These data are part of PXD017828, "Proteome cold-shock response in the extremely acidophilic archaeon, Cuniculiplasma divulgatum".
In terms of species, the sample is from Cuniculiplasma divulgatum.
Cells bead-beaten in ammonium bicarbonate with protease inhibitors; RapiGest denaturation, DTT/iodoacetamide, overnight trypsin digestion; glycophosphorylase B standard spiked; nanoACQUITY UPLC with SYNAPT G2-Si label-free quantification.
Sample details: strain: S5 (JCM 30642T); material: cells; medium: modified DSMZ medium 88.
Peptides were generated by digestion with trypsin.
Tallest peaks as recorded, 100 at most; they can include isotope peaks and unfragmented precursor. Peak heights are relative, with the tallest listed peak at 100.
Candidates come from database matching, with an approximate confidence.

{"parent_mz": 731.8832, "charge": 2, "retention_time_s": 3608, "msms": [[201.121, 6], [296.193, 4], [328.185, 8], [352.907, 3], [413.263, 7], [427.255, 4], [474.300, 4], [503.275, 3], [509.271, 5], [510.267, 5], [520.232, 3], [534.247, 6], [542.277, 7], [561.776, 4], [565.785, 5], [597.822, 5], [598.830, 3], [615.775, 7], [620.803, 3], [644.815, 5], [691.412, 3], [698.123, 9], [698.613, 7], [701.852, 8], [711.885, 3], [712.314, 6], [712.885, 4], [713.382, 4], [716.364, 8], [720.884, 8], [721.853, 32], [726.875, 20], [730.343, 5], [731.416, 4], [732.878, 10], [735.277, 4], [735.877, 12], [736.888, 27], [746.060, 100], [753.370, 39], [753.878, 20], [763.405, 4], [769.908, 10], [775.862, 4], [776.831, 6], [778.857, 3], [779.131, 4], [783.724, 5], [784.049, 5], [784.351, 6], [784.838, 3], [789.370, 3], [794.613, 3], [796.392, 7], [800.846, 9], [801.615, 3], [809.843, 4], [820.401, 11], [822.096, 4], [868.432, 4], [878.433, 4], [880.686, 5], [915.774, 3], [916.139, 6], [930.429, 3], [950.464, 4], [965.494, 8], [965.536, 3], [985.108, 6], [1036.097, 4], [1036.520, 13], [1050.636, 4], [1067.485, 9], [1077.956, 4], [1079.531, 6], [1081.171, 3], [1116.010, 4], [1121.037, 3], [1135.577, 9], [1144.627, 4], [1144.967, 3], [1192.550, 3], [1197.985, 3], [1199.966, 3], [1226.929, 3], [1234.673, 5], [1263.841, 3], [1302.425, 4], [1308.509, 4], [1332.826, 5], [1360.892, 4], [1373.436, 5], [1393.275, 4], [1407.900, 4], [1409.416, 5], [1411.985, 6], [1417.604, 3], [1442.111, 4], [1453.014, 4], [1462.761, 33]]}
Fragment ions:
* 1036.520 = y10
* 1135.577 = y11
* 1234.673 = y12
* 328.185 = b3
* 427.255 = b4
* 201.121 = a2
* 1462.761 = prec
Possible sequences:
1. DLVVLDADLSSSTK	60%
Observed mass: 1461.752 Da